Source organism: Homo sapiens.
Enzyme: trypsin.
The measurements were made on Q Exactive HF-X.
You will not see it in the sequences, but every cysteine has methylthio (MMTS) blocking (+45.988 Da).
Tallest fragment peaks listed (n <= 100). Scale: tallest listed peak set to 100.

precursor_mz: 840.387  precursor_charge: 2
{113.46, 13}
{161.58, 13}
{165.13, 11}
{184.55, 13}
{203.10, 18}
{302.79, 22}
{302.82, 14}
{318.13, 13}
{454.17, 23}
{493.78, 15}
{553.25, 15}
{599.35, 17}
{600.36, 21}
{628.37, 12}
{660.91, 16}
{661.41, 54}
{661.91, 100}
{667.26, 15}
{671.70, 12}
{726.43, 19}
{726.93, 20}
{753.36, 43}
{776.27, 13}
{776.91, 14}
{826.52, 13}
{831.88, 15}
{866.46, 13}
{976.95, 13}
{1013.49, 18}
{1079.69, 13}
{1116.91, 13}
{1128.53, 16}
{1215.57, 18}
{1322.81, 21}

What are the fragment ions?
454.17 [y4] | 553.25 [y5] | 753.36 [y7] | 866.46 [y8] | 1128.53 [y10] | 1215.57 [y11] | 203.10 [b2] | 318.13 [b3] | 667.26 [b6] | 831.88 [parent-NH3^2+]

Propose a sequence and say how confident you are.
* TTDFSDFLSIVGCTK, firm, 99%